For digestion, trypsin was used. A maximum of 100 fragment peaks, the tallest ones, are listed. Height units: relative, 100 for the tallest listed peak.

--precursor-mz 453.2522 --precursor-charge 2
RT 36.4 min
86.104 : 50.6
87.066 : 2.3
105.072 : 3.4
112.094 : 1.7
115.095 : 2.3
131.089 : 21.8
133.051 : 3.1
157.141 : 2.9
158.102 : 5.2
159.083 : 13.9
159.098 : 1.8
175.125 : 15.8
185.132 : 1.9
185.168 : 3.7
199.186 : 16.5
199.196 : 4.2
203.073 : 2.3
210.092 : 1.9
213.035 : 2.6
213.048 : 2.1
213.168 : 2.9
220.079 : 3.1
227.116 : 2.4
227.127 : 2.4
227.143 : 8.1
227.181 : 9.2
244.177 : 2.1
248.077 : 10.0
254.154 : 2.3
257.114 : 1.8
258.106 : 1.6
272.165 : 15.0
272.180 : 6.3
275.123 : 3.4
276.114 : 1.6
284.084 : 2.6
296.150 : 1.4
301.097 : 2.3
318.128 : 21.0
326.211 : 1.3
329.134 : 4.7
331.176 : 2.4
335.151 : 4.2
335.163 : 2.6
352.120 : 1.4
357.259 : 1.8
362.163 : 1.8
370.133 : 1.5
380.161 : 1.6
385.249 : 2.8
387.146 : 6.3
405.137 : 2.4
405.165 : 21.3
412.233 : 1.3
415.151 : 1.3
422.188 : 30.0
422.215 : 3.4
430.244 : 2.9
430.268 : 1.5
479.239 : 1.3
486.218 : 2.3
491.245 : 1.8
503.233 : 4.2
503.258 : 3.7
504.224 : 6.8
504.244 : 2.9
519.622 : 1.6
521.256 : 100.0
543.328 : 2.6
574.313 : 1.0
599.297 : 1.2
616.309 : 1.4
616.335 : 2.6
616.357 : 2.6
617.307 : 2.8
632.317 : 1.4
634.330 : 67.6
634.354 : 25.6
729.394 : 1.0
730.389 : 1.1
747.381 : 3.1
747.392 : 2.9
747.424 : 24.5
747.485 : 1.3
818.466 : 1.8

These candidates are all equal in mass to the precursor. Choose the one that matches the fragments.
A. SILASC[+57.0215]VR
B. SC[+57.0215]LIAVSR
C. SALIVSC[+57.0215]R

(C)
b and y ions matched to peaks: 4 for A, 1 for B and 8 for C.

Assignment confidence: 0.99
Fragment ions:
521.26,y(4)
634.33,y(5)
422.19,y(3)
747.42,y(6)
405.17,y(3)-NH3
318.13,y(2)-NH3
272.17,b(3)
504.22,y(4)-NH3
335.15,y(2)
503.23,y(4)-H2O
385.25,b(4)
617.31,y(5)-NH3
616.34,y(5)-H2O
254.15,b(3)-H2O
185.13,int. AL
818.47,y(7)
730.39,y(6)-NH3